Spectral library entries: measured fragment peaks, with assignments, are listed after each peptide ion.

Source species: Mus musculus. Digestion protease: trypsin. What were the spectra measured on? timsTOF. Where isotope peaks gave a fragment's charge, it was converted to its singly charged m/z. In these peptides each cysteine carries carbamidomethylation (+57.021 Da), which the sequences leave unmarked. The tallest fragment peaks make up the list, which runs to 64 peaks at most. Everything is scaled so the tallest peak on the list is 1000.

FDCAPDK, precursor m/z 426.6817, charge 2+
#1 mz = 60.045, height = 20
#2 mz = 70.030, height = 37
#3 mz = 70.066, height = 268, assignment = immonium P
#4 mz = 72.082, height = 334
#5 mz = 74.061, height = 309
#6 mz = 84.045, height = 64
#7 mz = 84.082, height = 720, assignment = immonium K-NH3
#8 mz = 86.097, height = 369
#9 mz = 87.056, height = 23
#10 mz = 88.040, height = 11, assignment = immonium D
#11 mz = 101.072, height = 57
#12 mz = 101.108, height = 12, assignment = immonium K
#13 mz = 102.055, height = 43
#14 mz = 110.072, height = 178
#15 mz = 120.081, height = 1000, assignment = immonium F
#16 mz = 129.103, height = 378, assignment = y1-H2O
#17 mz = 130.086, height = 129, assignment = y1-NH3
#18 mz = 133.043, height = 64, assignment = immonium C(cam)
#19 mz = 133.061, height = 13
#20 mz = 136.076, height = 177
#21 mz = 141.066, height = 36
#22 mz = 141.102, height = 59
#23 mz = 143.118, height = 23
#24 mz = 147.113, height = 203, assignment = y1
#25 mz = 156.077, height = 46
#26 mz = 158.092, height = 14
#27 mz = 173.129, height = 89
#28 mz = 175.120, height = 85
#29 mz = 186.125, height = 16
#30 mz = 187.144, height = 13
#31 mz = 191.118, height = 34
#32 mz = 193.098, height = 13
#33 mz = 199.108, height = 11
#34 mz = 204.135, height = 19
#35 mz = 209.140, height = 51
#36 mz = 210.143, height = 62
#37 mz = 213.087, height = 38
#38 mz = 217.098, height = 86
#39 mz = 225.924, height = 18
#40 mz = 232.076, height = 23
#41 mz = 235.107, height = 106, assignment = a2
#42 mz = 237.135, height = 57
#43 mz = 238.137, height = 87
#44 mz = 244.130, height = 13, assignment = y2-H2O
#45 mz = 249.161, height = 48
#46 mz = 262.139, height = 19, assignment = y2
#47 mz = 263.103, height = 41, assignment = b2
#48 mz = 294.182, height = 17
#49 mz = 312.672, height = 13
#50 mz = 337.187, height = 15
#51 mz = 341.180, height = 39, assignment = y3-H2O
#52 mz = 359.193, height = 266, assignment = y3
#53 mz = 373.715, height = 24
#54 mz = 374.206, height = 17
#55 mz = 406.205, height = 26
#56 mz = 430.229, height = 68, assignment = y4
#57 mz = 466.229, height = 20
#58 mz = 576.274, height = 41
#59 mz = 590.262, height = 74, assignment = y5
#60 mz = 607.310, height = 33
#61 mz = 673.372, height = 19
#62 mz = 705.290, height = 107, assignment = y6
Certainty: 99%

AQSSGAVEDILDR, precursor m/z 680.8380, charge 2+
#1 mz = 101.071, height = 305, assignment = immonium Q
#2 mz = 102.055, height = 305, assignment = immonium E
#3 mz = 110.072, height = 441
#4 mz = 112.051, height = 493
#5 mz = 120.081, height = 700
#6 mz = 129.065, height = 165
#7 mz = 129.102, height = 537
#8 mz = 130.087, height = 157
#9 mz = 136.062, height = 407
#10 mz = 136.076, height = 768
#11 mz = 141.102, height = 141
#12 mz = 143.118, height = 451
#13 mz = 147.113, height = 298
#14 mz = 152.057, height = 431
#15 mz = 155.082, height = 143
#16 mz = 159.091, height = 108
#17 mz = 166.050, height = 97
#18 mz = 171.076, height = 109
#19 mz = 171.113, height = 125
#20 mz = 173.129, height = 161
#21 mz = 175.119, height = 730, assignment = y1
#22 mz = 183.077, height = 568, assignment = b2-NH3
#23 mz = 183.112, height = 108
#24 mz = 197.129, height = 137
#25 mz = 199.072, height = 123
#26 mz = 200.103, height = 790, assignment = b2
#27 mz = 200.139, height = 121
#28 mz = 201.123, height = 263
#29 mz = 212.103, height = 137
#30 mz = 215.139, height = 114
#31 mz = 216.098, height = 318, assignment = internal SGA
#32 mz = 217.081, height = 96
#33 mz = 228.134, height = 107, assignment = internal GAV
#34 mz = 229.118, height = 115
#35 mz = 233.166, height = 206
#36 mz = 243.133, height = 155
#37 mz = 244.093, height = 135
#38 mz = 251.099, height = 135
#39 mz = 256.127, height = 174
#40 mz = 261.160, height = 462
#41 mz = 273.119, height = 129, assignment = y2-NH3
#42 mz = 287.134, height = 165, assignment = b3
#43 mz = 304.162, height = 181
#44 mz = 360.229, height = 131
#45 mz = 516.316, height = 212, assignment = y4
#46 mz = 589.296, height = 120
#47 mz = 631.344, height = 157, assignment = y5
#48 mz = 640.285, height = 106
#49 mz = 702.379, height = 152
#50 mz = 755.406, height = 197
#51 mz = 760.379, height = 467, assignment = y6
#52 mz = 859.451, height = 326, assignment = y7
#53 mz = 861.423, height = 144
#54 mz = 872.488, height = 162
#55 mz = 890.429, height = 107
#56 mz = 903.416, height = 343
#57 mz = 930.490, height = 192, assignment = y8
#58 mz = 974.505, height = 156
#59 mz = 987.513, height = 356, assignment = y9
#60 mz = 1019.474, height = 108
#61 mz = 1036.538, height = 108
#62 mz = 1074.545, height = 333, assignment = y10
#63 mz = 1088.570, height = 182
#64 mz = 1161.574, height = 1000, assignment = y11
Certainty: 99%

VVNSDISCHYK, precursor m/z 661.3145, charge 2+
#1 mz = 101.071, height = 257
#2 mz = 102.055, height = 76
#3 mz = 110.071, height = 78, assignment = immonium H
#4 mz = 119.081, height = 72
#5 mz = 129.066, height = 102
#6 mz = 129.102, height = 240, assignment = y1-H2O
#7 mz = 130.086, height = 115, assignment = y1-NH3
#8 mz = 136.076, height = 627, assignment = immonium Y
#9 mz = 143.118, height = 56
#10 mz = 147.113, height = 240, assignment = y1
#11 mz = 155.081, height = 76
#12 mz = 171.149, height = 1000, assignment = a2
#13 mz = 174.087, height = 34, assignment = internal NS-CO
#14 mz = 175.119, height = 34
#15 mz = 186.123, height = 79, assignment = internal VN-CO
#16 mz = 192.102, height = 289
#17 mz = 199.144, height = 360, assignment = b2
#18 mz = 201.123, height = 47, assignment = internal IS
#19 mz = 202.082, height = 147, assignment = internal NS
#20 mz = 212.103, height = 35
#21 mz = 214.119, height = 107, assignment = internal VN
#22 mz = 218.149, height = 101
#23 mz = 229.118, height = 73, assignment = internal DI
#24 mz = 230.080, height = 47
#25 mz = 230.113, height = 88
#26 mz = 237.123, height = 305
#27 mz = 240.098, height = 247
#28 mz = 241.081, height = 32
#29 mz = 247.108, height = 55
#30 mz = 258.108, height = 124
#31 mz = 265.118, height = 107
#32 mz = 275.081, height = 107
#33 mz = 310.174, height = 115, assignment = y2
#34 mz = 313.187, height = 52, assignment = b3
#35 mz = 317.108, height = 65, assignment = internal NSD
#36 mz = 339.166, height = 112
#37 mz = 372.097, height = 39
#38 mz = 379.207, height = 33
#39 mz = 381.212, height = 51
#40 mz = 389.125, height = 222
#41 mz = 447.233, height = 101, assignment = y3
#42 mz = 488.192, height = 109
#43 mz = 491.279, height = 35
#44 mz = 519.741, height = 103
#45 mz = 541.240, height = 205
#46 mz = 562.243, height = 47, assignment = y9²⁺
#47 mz = 607.265, height = 65, assignment = y4
#48 mz = 609.295, height = 108
#49 mz = 619.341, height = 40
#50 mz = 694.298, height = 254, assignment = y5
#51 mz = 706.373, height = 95
#52 mz = 727.342, height = 67
#53 mz = 807.380, height = 141, assignment = y6
#54 mz = 835.409, height = 99
#55 mz = 841.381, height = 97
#56 mz = 922.407, height = 146, assignment = y7
#57 mz = 928.421, height = 374
#58 mz = 964.459, height = 155
#59 mz = 1009.435, height = 226, assignment = y8
#60 mz = 1039.443, height = 91
#61 mz = 1056.469, height = 100
#62 mz = 1063.518, height = 91
#63 mz = 1106.445, height = 46, assignment = y9-NH3
#64 mz = 1123.488, height = 458, assignment = y9
Certainty: 99%

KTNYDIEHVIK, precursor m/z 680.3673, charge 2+
#1 mz = 101.072, height = 183
#2 mz = 101.108, height = 85, assignment = a1
#3 mz = 102.055, height = 135, assignment = immonium E
#4 mz = 110.072, height = 470, assignment = immonium H
#5 mz = 112.051, height = 291
#6 mz = 120.081, height = 181
#7 mz = 129.066, height = 56
#8 mz = 129.102, height = 940, assignment = y1-H2O
#9 mz = 130.086, height = 134, assignment = y1-NH3
#10 mz = 133.043, height = 113
#11 mz = 136.062, height = 70
#12 mz = 136.076, height = 242, assignment = immonium Y
#13 mz = 141.102, height = 66
#14 mz = 143.118, height = 161
#15 mz = 147.076, height = 51
#16 mz = 147.113, height = 267, assignment = y1
#17 mz = 152.057, height = 85
#18 mz = 157.134, height = 68
#19 mz = 173.128, height = 55
#20 mz = 175.119, height = 118
#21 mz = 185.092, height = 51
#22 mz = 185.128, height = 53
#23 mz = 185.166, height = 47
#24 mz = 186.124, height = 62
#25 mz = 197.128, height = 79
#26 mz = 200.140, height = 53
#27 mz = 201.087, height = 52
#28 mz = 201.124, height = 68
#29 mz = 203.103, height = 141
#30 mz = 213.088, height = 49
#31 mz = 214.155, height = 80
#32 mz = 215.139, height = 138
#33 mz = 216.098, height = 64
#34 mz = 230.150, height = 61, assignment = b2
#35 mz = 231.097, height = 167
#36 mz = 237.136, height = 69
#37 mz = 242.150, height = 102
#38 mz = 244.093, height = 49
#39 mz = 251.150, height = 64
#40 mz = 260.197, height = 216, assignment = y2
#41 mz = 281.150, height = 81
#42 mz = 341.220, height = 52
#43 mz = 359.268, height = 51, assignment = y3
#44 mz = 371.192, height = 72
#45 mz = 496.326, height = 89, assignment = y4
#46 mz = 622.289, height = 48, assignment = b5
#47 mz = 627.787, height = 62
#48 mz = 662.320, height = 64
#49 mz = 758.374, height = 46
#50 mz = 759.372, height = 144
#51 mz = 853.488, height = 76, assignment = y7
#52 mz = 864.412, height = 129, assignment = b7
#53 mz = 973.477, height = 47, assignment = a8
#54 mz = 1001.470, height = 641, assignment = b8
#55 mz = 1016.554, height = 60, assignment = y8
#56 mz = 1050.514, height = 50
#57 mz = 1072.549, height = 61, assignment = a9
#58 mz = 1100.542, height = 197, assignment = b9
#59 mz = 1130.588, height = 119, assignment = y9
#60 mz = 1209.579, height = 78
#61 mz = 1213.628, height = 64, assignment = b10
#62 mz = 1231.629, height = 140, assignment = y10
#63 mz = 1342.702, height = 76
#64 mz = 1359.728, height = 1000, assignment = prec
Certainty: 99%